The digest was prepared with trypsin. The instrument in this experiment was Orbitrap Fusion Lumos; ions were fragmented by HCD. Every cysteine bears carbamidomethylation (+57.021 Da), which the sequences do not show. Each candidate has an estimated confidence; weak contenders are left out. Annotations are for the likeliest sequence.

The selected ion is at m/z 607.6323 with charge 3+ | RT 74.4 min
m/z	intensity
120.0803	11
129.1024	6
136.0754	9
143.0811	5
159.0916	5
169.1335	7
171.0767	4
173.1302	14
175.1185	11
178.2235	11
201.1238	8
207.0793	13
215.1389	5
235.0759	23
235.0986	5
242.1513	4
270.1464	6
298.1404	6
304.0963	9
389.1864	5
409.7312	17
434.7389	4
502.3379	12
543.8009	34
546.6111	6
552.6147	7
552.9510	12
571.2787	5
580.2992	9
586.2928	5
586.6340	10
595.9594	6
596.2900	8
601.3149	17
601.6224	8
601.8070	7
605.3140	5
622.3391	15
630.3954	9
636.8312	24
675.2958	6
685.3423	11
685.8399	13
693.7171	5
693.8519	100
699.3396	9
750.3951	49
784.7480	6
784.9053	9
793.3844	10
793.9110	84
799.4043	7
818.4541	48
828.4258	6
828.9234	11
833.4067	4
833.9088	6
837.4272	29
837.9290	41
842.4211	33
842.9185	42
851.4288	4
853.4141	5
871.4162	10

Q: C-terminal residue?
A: Residue: arginine (R).

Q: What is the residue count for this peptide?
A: 15 residues.

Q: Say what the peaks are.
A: [(120.0803, "Imm-F"), (136.0754, "Imm-Y"), (171.0767, "b2-64"), (173.1302, "internal SI-28"), (175.1185, "y1"), (201.1238, "internal SI"), (207.0793, "a2"), (235.0759, "b2"), (304.0963, "b3-18"), (543.8009, "y8^2"), (601.3149, "y9^2"), (636.8312, "y10^2"), (685.3423, "y11-17^2"), (685.8399, "y11-17^2 M+1"), (693.8519, "y11^2"), (750.3951, "y12^2"), (784.9053, "y13-18^2"), (793.9110, "y13^2"), (828.4258, "y14-18^2"), (828.9234, "y14-18^2 M+1"), (837.4272, "y14^2"), (837.9290, "y14^2 M+1")]

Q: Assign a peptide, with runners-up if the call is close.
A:
* M(+15.99)SSINADFAFNLYRR (prob. 99%)

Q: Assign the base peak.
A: The m/z 693.8519 peak is y11^2, meaning the last 11 residues (NADFAFNLYRR), charge 2+.

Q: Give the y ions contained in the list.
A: y1, y8, y9, y10, y11, y12, y13 and y14.

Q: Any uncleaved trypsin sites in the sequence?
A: 1 missed: after R14.